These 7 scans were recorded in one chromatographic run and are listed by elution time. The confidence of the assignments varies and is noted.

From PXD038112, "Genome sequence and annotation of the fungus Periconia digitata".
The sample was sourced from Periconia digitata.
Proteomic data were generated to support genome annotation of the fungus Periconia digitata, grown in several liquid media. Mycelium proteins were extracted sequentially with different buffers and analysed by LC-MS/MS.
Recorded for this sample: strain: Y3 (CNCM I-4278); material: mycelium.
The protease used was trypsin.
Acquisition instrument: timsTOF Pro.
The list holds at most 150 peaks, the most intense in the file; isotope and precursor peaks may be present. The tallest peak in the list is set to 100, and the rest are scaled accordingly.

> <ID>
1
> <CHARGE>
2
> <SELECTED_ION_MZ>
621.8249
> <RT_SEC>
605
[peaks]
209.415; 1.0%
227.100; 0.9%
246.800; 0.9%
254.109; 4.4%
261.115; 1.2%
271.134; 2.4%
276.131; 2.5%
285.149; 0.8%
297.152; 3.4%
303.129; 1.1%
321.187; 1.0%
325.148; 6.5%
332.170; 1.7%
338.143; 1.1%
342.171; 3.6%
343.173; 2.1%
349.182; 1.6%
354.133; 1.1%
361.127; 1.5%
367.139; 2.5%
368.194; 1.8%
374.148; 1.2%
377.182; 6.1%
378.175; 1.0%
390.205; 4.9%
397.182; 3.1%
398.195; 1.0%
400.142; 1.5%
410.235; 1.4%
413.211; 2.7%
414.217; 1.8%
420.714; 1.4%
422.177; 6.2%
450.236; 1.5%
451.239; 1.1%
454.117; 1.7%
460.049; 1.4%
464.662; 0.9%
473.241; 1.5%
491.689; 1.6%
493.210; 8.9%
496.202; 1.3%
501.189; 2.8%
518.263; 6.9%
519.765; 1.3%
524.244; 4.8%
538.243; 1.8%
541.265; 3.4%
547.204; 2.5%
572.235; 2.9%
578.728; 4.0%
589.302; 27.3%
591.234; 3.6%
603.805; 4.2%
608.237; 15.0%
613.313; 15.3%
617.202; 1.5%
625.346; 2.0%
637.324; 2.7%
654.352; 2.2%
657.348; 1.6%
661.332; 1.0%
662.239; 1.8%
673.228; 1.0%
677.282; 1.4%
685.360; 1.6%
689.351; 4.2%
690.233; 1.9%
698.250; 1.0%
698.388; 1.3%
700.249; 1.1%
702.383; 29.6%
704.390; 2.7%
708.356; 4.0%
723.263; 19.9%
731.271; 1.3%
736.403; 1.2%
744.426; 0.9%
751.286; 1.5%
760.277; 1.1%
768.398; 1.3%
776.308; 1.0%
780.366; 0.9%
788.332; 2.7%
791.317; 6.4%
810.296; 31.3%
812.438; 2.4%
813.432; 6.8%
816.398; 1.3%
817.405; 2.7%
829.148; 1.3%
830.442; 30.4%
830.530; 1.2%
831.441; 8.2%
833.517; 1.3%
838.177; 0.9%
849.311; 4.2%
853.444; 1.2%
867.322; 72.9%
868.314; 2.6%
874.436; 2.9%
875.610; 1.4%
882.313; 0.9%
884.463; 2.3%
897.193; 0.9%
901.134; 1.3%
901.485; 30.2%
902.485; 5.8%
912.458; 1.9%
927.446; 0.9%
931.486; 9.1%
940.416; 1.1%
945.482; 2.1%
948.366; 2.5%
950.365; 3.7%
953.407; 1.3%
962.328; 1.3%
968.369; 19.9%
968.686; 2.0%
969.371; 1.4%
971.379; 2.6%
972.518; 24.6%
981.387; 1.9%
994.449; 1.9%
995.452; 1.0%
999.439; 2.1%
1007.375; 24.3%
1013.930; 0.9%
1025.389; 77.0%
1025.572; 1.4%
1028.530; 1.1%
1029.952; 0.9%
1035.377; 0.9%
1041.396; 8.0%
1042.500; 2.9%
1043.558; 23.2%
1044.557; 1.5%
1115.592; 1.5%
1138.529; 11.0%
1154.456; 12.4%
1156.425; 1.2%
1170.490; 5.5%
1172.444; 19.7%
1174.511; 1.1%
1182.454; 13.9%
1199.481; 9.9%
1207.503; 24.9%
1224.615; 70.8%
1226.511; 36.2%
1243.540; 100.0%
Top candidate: QAAAAQLAQSQR (0.99)
PTMs: none; Precursor mass error: -10.0 ppm; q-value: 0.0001; Species: Periconia digitata; Neutral mass: 1241.635 Da; Peptide ends: one end was not made by the enzyme
Annotated peaks:
| m/z | ion |
|---|---|
| 254.109 | b3-NH3 |
| 271.134 | b3 |
| 325.148 | b4-NH3 |
| 342.171 | b4 |
| 390.205 | y3 |
| 413.211 | b5 |
| 518.263 | y4 |
| 524.244 | b6-NH3 |
| 541.265 | b6 |
| 589.302 | y5 |
| 613.313 | precursor-NH3^2+ |
| 637.324 | b7-NH3 |
| 654.352 | b7 |
| 685.360 | y6-NH3 |
| 702.383 | y6 |
| 708.356 | b8-NH3 |
| 812.438 | y7-H2O |
| 830.442 | y7 |
| 831.441 | y7 isotope |
| 853.444 | b9 |
| 884.463 | y8-NH3 |
| 901.485 | y8 |
| 902.485 | y8 isotope |
| 972.518 | y9 |
| 1043.558 | y10 |
| 1044.557 | y10 isotope |

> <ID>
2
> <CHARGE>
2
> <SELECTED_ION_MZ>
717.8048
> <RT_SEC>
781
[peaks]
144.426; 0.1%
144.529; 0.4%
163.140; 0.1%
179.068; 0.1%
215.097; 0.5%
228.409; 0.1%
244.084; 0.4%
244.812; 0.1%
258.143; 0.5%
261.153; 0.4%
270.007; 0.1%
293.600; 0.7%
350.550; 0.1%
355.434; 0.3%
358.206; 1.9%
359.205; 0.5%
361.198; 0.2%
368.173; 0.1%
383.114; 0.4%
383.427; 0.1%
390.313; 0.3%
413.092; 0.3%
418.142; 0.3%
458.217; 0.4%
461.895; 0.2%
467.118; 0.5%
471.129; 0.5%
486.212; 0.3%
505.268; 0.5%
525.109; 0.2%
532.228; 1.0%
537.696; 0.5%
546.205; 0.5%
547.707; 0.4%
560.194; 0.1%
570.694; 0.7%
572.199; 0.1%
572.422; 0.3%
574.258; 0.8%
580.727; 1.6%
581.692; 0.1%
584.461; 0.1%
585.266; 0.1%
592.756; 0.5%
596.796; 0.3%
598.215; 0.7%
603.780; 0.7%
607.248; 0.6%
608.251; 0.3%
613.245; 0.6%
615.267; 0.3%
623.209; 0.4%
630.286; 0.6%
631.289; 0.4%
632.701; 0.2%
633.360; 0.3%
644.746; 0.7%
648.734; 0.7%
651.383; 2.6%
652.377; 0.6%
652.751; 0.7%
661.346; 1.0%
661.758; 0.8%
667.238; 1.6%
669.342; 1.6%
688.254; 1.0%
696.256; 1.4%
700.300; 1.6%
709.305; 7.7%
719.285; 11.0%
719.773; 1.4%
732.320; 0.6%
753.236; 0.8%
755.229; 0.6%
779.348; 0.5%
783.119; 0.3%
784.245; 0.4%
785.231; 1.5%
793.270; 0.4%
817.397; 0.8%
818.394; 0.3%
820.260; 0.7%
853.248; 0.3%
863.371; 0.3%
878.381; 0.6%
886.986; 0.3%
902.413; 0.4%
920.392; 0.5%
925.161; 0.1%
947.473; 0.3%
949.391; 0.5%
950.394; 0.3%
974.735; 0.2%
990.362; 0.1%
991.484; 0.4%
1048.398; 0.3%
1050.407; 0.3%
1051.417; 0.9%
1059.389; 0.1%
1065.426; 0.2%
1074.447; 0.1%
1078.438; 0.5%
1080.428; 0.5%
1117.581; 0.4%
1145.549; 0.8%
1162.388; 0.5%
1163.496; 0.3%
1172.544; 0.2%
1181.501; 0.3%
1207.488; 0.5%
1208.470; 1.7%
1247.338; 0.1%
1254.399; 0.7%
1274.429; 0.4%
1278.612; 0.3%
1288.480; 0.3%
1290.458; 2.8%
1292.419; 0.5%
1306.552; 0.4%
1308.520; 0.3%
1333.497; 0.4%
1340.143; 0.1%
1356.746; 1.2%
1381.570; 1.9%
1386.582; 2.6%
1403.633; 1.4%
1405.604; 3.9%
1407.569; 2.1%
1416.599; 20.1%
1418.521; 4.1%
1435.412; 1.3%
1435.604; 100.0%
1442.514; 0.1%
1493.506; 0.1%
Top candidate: LNEESSAPPVPNK with an iron(III) ion in place of three protons (+52.911 Da) (unlocalised) (0.40)
Neutral mass: 1433.595 Da
Annotated peaks:
| m/z | ion |
|---|---|
| 261.153 | y2 |
| 358.206 | y3 |
| 651.383 | y6 |
| 652.751 | y12-NH3^2+ |
| 709.305 | precursor-NH3^2+ |
| 784.245 | b7 |
| 1059.389 | b10-H2O |
| 1078.438 | y10 |
| 1207.488 | y11 |
| 1288.480 | b12 |

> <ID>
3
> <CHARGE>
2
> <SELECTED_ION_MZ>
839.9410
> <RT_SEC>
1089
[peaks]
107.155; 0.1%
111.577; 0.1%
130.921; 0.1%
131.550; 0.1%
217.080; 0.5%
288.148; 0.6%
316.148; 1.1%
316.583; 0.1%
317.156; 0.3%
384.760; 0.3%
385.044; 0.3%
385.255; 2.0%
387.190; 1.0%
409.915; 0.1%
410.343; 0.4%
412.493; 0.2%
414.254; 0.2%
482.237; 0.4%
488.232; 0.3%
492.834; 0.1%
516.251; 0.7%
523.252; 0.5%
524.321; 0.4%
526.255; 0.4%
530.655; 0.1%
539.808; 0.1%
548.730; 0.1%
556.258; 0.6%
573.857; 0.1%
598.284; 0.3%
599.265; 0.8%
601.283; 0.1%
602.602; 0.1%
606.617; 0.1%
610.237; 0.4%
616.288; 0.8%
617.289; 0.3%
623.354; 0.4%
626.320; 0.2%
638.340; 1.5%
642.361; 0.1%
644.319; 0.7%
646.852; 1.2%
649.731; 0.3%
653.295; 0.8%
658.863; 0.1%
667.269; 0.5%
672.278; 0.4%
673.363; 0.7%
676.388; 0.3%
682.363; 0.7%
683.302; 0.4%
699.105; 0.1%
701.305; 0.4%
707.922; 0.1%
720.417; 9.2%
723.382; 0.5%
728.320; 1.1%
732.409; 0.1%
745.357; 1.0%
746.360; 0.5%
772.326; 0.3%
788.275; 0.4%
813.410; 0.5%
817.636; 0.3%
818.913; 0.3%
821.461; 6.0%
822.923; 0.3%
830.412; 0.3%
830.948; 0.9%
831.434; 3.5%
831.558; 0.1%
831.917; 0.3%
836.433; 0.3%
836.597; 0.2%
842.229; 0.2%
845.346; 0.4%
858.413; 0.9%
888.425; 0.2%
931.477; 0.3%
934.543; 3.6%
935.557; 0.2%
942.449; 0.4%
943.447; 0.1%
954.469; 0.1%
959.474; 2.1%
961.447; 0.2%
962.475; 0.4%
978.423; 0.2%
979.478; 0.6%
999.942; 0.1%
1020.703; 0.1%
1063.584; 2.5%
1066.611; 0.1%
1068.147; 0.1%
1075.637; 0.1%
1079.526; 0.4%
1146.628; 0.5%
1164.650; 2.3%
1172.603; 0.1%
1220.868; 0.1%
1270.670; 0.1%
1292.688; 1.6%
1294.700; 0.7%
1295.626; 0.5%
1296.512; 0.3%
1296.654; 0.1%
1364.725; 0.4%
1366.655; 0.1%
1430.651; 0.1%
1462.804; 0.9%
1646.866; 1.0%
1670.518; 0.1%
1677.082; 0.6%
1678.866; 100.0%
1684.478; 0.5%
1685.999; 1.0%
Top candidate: TDVAQTELTPTHPIR (0.99)
PTMs: none; Precursor mass error: -0.7 ppm; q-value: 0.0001; Species: Periconia digitata; Neutral mass: 1677.867 Da; Peptide ends: one end was not made by the enzyme
Annotated peaks:
| m/z | ion |
|---|---|
| 217.080 | b2 |
| 316.148 | b3 |
| 385.255 | y3 |
| 387.190 | b4 |
| 598.284 | b6-H2O |
| 599.265 | b6-NH3 |
| 616.288 | b6 |
| 617.289 | b6 isotope |
| 623.354 | y5 |
| 638.340 | y11-NH3^2+ |
| 646.852 | y11^2+ |
| 673.363 | y12-H2O^2+ |
| 682.363 | y12^2+ |
| 720.417 | y6 |
| 723.382 | y13-NH3^2+ |
| 728.320 | b7-NH3 |
| 821.461 | y7 |
| 830.948 | precursor-H2O^2+ |
| 831.434 | precursor-NH3^2+ |
| 858.413 | b8 |
| 931.477 | a9 |
| 934.543 | y8 |
| 942.449 | b9-NH3 |
| 943.447 | b9-NH3 isotope |
| 959.474 | b9 |
| 1063.584 | y9 |
| 1146.628 | y10-H2O |
| 1164.650 | y10 |
| 1292.688 | y11 |
| 1462.804 | y13 |
| 1678.866 | precursor |

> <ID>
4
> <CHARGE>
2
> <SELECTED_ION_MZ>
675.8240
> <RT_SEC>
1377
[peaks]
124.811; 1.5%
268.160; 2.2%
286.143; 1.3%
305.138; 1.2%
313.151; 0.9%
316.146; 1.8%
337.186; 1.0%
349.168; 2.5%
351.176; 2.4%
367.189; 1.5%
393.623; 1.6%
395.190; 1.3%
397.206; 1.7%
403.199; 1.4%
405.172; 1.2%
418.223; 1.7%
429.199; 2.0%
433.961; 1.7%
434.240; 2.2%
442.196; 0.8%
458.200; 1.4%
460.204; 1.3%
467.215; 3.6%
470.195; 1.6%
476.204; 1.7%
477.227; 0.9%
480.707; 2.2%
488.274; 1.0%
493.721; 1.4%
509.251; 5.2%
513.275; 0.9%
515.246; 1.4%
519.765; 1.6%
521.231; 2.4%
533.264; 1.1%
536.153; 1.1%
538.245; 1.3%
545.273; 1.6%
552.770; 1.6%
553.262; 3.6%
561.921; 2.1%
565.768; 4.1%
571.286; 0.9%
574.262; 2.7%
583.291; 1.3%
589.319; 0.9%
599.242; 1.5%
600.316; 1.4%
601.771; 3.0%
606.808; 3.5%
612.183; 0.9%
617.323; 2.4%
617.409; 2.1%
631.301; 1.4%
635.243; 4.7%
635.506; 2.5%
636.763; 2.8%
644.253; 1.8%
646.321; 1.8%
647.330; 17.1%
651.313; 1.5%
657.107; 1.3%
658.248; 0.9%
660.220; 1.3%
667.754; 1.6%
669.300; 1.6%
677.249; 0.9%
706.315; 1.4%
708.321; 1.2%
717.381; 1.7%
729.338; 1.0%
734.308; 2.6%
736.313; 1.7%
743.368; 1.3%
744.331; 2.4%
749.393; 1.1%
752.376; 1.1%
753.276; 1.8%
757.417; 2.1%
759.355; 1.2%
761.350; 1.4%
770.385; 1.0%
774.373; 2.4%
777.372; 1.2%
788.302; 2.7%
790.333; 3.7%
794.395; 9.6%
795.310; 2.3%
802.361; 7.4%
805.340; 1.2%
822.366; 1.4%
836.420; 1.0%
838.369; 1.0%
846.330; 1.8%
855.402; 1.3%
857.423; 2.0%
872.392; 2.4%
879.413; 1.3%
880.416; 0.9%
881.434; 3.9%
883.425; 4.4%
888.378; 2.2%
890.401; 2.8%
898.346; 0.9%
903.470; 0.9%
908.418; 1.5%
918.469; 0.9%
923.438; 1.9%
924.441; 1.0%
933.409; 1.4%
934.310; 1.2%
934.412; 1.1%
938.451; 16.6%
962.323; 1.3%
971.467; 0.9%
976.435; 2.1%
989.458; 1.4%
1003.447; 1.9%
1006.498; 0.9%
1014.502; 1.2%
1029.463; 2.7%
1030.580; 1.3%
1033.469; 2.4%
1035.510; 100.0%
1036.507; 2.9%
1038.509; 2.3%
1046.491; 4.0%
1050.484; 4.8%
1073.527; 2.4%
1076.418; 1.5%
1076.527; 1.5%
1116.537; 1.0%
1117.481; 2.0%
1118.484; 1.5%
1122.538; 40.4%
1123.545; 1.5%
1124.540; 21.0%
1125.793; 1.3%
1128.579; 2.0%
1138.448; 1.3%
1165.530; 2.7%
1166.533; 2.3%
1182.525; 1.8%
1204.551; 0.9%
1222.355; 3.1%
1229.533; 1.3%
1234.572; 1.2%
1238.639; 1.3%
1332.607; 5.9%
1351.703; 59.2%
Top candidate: EVSPGSFGIQN(deam)SK (0.85)
PTMs: deamidation on N11; Precursor mass error: -9.5 ppm; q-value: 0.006; Species: Periconia digitata; Neutral mass: 1349.633 Da
Annotated peaks:
| m/z | ion |
|---|---|
| 316.146 | b3 |
| 349.168 | y3 |
| 395.190 | b4-H2O |
| 460.204 | y4-NH3 |
| 477.227 | y4 |
| 509.251 | y10-H2O^2+ |
| 552.770 | y11-H2O^2+ |
| 553.262 | y11-NH3^2+ |
| 647.330 | y6 |
| 761.350 | b8 |
| 777.372 | y7-NH3 |
| 794.395 | y7 |
| 881.434 | y8 |
| 938.451 | y9 |
| 1035.510 | y10 |
| 1036.507 | y10 isotope |
| 1122.538 | y11 |
| 1123.545 | y11 isotope |
| 1204.551 | b12 |

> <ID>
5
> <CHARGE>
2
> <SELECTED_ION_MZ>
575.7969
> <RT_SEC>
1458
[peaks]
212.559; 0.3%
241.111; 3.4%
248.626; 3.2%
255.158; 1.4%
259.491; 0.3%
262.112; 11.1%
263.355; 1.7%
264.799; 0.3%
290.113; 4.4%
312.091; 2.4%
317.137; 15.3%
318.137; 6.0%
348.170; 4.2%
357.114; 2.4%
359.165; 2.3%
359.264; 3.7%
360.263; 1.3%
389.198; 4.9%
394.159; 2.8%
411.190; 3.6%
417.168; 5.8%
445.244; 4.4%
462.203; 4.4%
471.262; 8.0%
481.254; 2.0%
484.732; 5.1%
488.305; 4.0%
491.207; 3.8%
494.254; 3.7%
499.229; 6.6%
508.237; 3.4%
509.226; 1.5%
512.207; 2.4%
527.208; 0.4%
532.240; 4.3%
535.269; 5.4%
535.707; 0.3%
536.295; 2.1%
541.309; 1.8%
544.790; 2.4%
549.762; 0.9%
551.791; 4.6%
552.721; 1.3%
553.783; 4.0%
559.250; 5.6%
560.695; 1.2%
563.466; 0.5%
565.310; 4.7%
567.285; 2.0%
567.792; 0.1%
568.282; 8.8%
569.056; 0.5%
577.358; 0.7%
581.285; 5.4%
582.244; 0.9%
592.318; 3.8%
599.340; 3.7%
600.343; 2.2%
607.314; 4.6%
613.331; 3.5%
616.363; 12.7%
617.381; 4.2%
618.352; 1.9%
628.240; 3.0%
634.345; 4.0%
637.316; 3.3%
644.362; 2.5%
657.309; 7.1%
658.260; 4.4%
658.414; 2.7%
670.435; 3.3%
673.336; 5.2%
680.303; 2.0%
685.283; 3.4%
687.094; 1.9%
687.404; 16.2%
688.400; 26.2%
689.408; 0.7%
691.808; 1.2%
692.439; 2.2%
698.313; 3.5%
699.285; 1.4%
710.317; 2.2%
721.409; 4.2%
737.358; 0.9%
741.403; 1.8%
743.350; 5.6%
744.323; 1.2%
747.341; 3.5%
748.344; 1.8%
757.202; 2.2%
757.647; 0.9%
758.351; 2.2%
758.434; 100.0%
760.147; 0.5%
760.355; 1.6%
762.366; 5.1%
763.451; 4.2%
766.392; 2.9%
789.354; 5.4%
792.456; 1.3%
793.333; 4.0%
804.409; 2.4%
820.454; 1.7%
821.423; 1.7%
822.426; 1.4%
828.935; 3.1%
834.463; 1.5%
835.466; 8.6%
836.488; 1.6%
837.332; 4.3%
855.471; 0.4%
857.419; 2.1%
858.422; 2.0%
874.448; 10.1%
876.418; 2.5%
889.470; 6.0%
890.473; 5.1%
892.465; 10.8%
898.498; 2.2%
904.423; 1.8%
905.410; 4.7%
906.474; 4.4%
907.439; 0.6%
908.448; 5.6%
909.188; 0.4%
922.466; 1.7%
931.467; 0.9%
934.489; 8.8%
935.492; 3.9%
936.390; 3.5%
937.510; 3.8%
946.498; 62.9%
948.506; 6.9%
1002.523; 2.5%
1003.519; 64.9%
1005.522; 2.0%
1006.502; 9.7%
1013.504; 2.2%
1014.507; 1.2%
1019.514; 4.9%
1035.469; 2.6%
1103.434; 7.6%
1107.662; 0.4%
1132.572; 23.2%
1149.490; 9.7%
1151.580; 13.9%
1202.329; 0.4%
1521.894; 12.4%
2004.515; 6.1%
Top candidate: FGGMAAQEVLK (0.99)
PTMs: none; Precursor mass error: -5.2 ppm; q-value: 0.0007; Species: Periconia digitata; Neutral mass: 1149.579 Da; Peptide ends: one end was not made by the enzyme
Annotated peaks:
| m/z | ion |
|---|---|
| 359.264 | y3 |
| 445.244 | y8^2+ |
| 488.305 | y4 |
| 567.285 | precursor-NH3^2+ |
| 567.792 | precursor-NH3^2+ isotope |
| 599.340 | y5-NH3 |
| 600.343 | y5-NH3 isotope |
| 616.363 | y5 |
| 687.404 | y6 |
| 741.403 | y7-NH3 |
| 758.434 | y7 |
| 889.470 | y8 |
| 890.473 | y8 isotope |
| 946.498 | y9 |
| 1003.519 | y10 |

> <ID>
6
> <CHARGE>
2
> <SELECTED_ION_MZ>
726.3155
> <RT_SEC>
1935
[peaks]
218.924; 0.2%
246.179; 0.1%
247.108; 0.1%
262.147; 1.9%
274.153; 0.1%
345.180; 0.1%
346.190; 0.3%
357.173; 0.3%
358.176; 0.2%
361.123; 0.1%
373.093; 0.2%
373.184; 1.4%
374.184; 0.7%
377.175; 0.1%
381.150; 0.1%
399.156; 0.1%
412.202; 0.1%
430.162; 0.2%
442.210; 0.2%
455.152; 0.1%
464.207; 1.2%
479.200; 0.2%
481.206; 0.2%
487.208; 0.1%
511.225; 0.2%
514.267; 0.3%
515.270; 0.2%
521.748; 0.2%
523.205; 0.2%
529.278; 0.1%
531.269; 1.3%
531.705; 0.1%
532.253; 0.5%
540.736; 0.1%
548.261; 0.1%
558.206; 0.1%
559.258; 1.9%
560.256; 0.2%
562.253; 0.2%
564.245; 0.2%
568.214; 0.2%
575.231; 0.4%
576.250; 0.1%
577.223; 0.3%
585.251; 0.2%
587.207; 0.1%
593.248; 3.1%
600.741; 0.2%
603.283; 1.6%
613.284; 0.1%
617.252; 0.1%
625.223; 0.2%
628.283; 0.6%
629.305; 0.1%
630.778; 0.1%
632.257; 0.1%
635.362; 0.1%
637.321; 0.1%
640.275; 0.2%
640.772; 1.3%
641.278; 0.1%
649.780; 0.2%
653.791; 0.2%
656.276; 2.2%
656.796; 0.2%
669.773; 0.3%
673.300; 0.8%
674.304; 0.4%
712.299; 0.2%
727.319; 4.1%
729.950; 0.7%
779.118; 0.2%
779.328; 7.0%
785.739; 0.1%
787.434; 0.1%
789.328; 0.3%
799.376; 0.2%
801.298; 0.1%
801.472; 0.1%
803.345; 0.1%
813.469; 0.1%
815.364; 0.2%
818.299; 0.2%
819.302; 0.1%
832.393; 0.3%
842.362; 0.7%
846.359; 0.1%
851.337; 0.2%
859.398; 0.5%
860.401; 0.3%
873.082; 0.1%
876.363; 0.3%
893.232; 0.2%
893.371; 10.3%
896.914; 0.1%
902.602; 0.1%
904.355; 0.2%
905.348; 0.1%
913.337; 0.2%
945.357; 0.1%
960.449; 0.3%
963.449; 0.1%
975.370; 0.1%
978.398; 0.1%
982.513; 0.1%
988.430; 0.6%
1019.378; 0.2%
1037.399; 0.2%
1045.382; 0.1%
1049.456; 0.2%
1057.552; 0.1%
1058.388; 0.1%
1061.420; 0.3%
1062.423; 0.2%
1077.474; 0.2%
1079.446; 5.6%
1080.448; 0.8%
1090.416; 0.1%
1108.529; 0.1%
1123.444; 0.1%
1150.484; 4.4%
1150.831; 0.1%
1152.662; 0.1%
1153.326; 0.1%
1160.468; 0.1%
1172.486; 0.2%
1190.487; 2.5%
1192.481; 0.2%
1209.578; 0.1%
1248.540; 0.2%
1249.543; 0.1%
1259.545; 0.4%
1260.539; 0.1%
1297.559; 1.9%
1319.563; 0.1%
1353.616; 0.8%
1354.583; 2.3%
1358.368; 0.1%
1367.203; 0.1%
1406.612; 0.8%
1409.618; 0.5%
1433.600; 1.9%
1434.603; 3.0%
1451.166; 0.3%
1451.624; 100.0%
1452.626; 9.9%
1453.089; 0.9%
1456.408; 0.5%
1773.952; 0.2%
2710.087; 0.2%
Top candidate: PGFAWNWESDSR (0.99)
PTMs: none; Precursor mass error: -7.0 ppm; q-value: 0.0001; Species: Periconia digitata; Neutral mass: 1450.616 Da
Annotated peaks:
| m/z | ion |
|---|---|
| 262.147 | y2 |
| 274.153 | a3 |
| 373.184 | b4 |
| 374.184 | b4 isotope |
| 377.175 | y3 |
| 464.207 | y4 |
| 487.208 | int WNW |
| 531.269 | a5 |
| 559.258 | b5 |
| 560.256 | b5 isotope |
| 575.231 | y5-H2O |
| 593.248 | y5 |
| 640.275 | y10-H2O^2+ |
| 640.772 | y10-NH3^2+ |
| 641.278 | y10-NH3^2+ isotope |
| 656.276 | b6-NH3 |
| 673.300 | b6 |
| 674.304 | b6 isotope |
| 779.328 | y6 |
| 842.362 | b7-NH3 |
| 893.371 | y7 |
| 988.430 | b8 |
| 1079.446 | y8 |
| 1080.448 | y8 isotope |
| 1150.484 | y9 |
| 1172.486 | b10-H2O |
| 1190.487 | b10 |
| 1297.559 | y10 |
| 1354.583 | y11 |
| 1451.624 | precursor |
| 1452.626 | precursor isotope |

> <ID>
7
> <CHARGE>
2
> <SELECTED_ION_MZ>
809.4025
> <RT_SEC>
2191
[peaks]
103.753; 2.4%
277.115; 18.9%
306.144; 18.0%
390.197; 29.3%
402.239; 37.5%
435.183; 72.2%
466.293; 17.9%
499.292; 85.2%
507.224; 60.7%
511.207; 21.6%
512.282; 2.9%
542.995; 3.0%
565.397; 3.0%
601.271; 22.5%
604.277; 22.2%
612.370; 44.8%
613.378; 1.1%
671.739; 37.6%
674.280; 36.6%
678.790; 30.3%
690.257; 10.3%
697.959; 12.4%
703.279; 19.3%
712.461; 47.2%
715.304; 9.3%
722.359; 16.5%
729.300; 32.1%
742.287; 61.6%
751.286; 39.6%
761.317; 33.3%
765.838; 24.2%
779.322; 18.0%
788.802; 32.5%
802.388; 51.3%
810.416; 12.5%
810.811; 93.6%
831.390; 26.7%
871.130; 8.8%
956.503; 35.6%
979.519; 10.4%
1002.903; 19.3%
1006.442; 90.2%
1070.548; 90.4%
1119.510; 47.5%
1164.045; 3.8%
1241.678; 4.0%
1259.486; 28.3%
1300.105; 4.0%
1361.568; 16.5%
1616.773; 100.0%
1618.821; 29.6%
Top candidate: SAFEIDDEVLPNLR (0.60)
Neutral mass: 1616.790 Da
Annotated peaks:
| m/z | ion |
|---|---|
| 306.144 | b3 |
| 390.197 | int FEI |
| 402.239 | y3 |
| 435.183 | b4 |
| 499.292 | y4 |
| 612.370 | y5 |
| 613.378 | y5 isotope |
| 1006.442 | b9 |
| 1070.548 | y9 |
| 1119.510 | b10 |